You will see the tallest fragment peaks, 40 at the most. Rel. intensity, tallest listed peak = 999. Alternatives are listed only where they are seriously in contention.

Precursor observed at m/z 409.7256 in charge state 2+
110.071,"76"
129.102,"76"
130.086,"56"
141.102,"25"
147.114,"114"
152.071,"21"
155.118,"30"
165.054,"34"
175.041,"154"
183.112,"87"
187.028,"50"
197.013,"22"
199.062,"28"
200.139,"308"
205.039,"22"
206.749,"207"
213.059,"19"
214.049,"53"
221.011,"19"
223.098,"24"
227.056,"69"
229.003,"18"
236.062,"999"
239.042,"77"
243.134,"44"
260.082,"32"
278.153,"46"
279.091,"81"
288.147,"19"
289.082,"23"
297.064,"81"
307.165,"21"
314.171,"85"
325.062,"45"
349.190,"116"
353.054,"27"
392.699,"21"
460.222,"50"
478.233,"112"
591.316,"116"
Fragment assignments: y1 +K (147.114), y2 +M (278.153), y3 +A (349.190), y4 +E (478.233), y5 +I (591.316), y1-H2O (129.102), y1-NH3 (130.086), y4-H2O (460.222), a2 (200.139), internal-IEA (314.171)
Suggested sequence: NLIEAMK (firm, 99%)
PTMs: none | Cleavages seen: 5 of 6 | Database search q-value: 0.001 | From protein: Rubrerythrin diiron-binding domain-containing protein (PF1196, Q8U1L0) | Location: 96-102 | Taxon: Pyrococcus furiosus | Observed mass: 817.437 Da | Stretches of unproven order: N1-L2

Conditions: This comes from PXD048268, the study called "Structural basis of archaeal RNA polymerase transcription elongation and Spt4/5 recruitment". Origin (species): Pyrococcus furiosus. Sample details: strain: HisOnly; material: His-tag affinity eluate from cell lysate; genotype: plasmid expressing 6xHis-tag only; treatment: pulldown bait: His-tag only (control); time: 12 hours growth; medium: half-strength SME with yeast extract, peptone, pyruvate; setting: 95 °C, anaerobic. Peptides were produced with trypsin as the protease. Instrument = Q Exactive HF.